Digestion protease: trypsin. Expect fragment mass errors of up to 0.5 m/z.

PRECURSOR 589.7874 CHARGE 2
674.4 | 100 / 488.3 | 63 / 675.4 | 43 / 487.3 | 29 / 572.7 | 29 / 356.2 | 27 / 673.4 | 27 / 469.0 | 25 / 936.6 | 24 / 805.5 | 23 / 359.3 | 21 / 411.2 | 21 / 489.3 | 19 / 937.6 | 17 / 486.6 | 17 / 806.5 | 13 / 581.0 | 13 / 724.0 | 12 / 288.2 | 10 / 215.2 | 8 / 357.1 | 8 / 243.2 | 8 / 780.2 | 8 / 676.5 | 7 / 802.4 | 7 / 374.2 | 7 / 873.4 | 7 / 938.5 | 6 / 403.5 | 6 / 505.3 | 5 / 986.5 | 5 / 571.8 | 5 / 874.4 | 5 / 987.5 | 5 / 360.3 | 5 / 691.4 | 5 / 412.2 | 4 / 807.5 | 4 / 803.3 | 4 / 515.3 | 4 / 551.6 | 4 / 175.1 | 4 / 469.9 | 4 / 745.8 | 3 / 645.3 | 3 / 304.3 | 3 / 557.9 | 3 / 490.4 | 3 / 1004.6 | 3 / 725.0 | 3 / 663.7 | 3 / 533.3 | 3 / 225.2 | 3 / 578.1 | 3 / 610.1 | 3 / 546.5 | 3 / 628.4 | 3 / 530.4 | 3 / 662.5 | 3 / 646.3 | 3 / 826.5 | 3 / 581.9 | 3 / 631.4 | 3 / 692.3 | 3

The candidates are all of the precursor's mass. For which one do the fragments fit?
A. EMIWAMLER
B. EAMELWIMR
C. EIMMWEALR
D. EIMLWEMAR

C.

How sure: near certain, 99%
Explained peaks: y1 = 175.1 | a2 = 215.2 | b2-H2O = 225.2 | b2 = 243.2 | y2 = 288.2 | b3-H2O = 356.2 | b3-H2O M+1 = 357.1 | y3 = 359.3 | y3 M+1 = 360.3 | b3 = 374.2 | y7(2+) = 469.0 | b4-H2O = 487.3 | y4 = 488.3 | y4 M+1 = 489.3 | b4 = 505.3 | parent-H2O(2+) = 581.0 | b5-H2O = 673.4 | y5 = 674.4 | y5 M+1 = 675.4 | b5 = 691.4 | b5 M+1 = 692.3 | b6-H2O = 802.4 | b6-H2O M+1 = 803.3 | y6 = 805.5 | y6 M+1 = 806.5 | b7-H2O = 873.4 | b7-H2O M+1 = 874.4 | y7 = 936.6 | y7 M+1 = 937.6 | b8-H2O = 986.5 | b8 = 1004.6